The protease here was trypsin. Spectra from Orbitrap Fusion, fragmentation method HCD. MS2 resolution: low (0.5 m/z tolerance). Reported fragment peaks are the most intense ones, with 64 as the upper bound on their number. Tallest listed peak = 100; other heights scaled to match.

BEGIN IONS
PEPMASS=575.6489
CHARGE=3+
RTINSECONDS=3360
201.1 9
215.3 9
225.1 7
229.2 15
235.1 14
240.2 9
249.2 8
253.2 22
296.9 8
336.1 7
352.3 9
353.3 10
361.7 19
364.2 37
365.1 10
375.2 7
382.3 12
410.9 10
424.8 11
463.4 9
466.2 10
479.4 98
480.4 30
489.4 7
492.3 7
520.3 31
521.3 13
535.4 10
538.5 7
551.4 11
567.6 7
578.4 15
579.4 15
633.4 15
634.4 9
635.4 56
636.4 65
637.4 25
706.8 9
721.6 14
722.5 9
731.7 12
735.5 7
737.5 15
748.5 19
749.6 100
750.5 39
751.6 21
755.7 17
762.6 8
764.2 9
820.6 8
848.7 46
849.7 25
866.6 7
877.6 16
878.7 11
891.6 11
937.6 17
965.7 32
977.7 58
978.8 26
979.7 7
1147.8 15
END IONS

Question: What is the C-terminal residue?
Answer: P = proline.

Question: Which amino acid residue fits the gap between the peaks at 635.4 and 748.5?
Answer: gap=113.1; residue=leucine or isoleucine (L/I); residue mass=113.1

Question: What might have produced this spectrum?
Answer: TIHGGIGLVELGVPEHP [firm]

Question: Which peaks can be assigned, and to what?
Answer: 253.2: y2 | 382.3: y3 | 479.4: y4 | 578.4: y5 | 635.4: y6 | 748.5: y7 | 877.6: y8 | 215.3: b2 | 352.3: b3 | 466.2: b5 | 579.4: b6 | 636.4: b7 | 749.6: b8 | 848.7: b9 | 424.8: b9^2+ | 977.7: b10 | 1147.8: b12 | 480.4: y4 iso1 | 637.4: b7 iso1 | 750.5: b8 iso1 | 849.7: b9 iso1 | 878.7: y8 iso1 | 978.8: b10 iso1

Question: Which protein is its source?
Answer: ATP-dependent RNA helicase DEAH11, chloroplastic (At4g01020, P0CE10), residues 1763 to 1779 (not unique: other genes encoding it, 2).

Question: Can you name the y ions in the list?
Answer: y2, y3, y4, y5, y6, y7 and y8.